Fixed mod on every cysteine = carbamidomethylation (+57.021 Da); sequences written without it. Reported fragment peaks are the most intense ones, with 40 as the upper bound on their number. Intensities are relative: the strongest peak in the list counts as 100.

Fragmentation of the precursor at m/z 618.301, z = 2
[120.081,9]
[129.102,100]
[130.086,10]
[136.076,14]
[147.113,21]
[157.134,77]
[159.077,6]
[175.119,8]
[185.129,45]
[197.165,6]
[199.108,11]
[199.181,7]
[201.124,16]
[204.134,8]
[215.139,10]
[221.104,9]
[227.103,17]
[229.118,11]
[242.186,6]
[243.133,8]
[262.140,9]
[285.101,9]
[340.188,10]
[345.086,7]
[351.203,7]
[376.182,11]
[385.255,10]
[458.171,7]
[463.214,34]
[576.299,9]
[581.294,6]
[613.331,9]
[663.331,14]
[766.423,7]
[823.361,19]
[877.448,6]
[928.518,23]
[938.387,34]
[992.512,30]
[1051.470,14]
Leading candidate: ALIDCSISNDK (high)
Mods: only the fixed ones
Formula: C50H86N14O20S
Theoretical neutral mass: 1234.5864 Da
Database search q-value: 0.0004
Residues the ladder does not order: A1-L2
Annotated peaks: 129.102 y1-H2O; 157.134 a2; 185.129 b2; 938.387 y8; 463.214 y4; 147.113 y1; 823.361 y7; 201.124 int. SI; 663.331 y6; 1051.470 y9; 229.118 int. ID; 376.182 y3; 130.086 y1-NH3; 262.140 y2; 576.299 y5

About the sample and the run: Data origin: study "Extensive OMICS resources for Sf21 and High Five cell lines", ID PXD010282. Organisms in this study: Spodoptera frugiperda and Trichoplusia ni. Proteogenomic resource study building genome assemblies and gene predictions for the insect cell lines Sf21 (Spodoptera frugiperda) and High Five (Trichoplusia ni). Deep proteomes of each cell line were acquired to validate predicted genes; there is no experimental treatment. Recorded for this sample: strain: Sf21; material: cells; extract: tryptic peptides, high pH reversed-phase prefractionated; method: MaxQuant Andromeda peak list, HCD FTMS. Proteins were subjected to digestion with trypsin. The peak lists were processed by MaxQuant, which moves fragments of known charge to their 1+ m/z.